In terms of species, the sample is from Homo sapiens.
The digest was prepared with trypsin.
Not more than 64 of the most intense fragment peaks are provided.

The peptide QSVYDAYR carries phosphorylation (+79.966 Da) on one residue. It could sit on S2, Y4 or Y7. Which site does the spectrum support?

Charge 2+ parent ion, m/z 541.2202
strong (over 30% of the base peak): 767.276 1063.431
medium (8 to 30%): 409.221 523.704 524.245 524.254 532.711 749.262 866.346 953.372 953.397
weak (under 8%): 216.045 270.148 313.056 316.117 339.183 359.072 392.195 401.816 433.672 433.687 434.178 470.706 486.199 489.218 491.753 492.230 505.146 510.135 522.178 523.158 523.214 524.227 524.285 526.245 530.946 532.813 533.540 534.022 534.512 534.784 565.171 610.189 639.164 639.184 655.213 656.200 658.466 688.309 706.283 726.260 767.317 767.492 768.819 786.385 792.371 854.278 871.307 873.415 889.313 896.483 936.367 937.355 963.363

Y4 is the modified position, so the peptide reads QSVY[+79.9663]DAYR. The site that agrees with y6^2 at 433.672, y5 at 767.276 and y6 at 866.346 is Y4 and not S2. y3 at 409.221 and y4 at 524.245: consistent with Y4, not with Y7.

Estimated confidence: 0.99
Fragment matches: 409.221: y3 | 524.245: y4 | 767.276: y5 | 866.346: y6 | 433.672: y6^2 | 953.372: y7 | 392.195: y3-17 | 749.262: y5-18 | 936.367: y7-17 | 655.213: b5-18 | 656.200: b5-17 | 726.260: b6-18 | 889.313: b7-18 | 492.230: prec-98^2 | 532.711: prec-17^2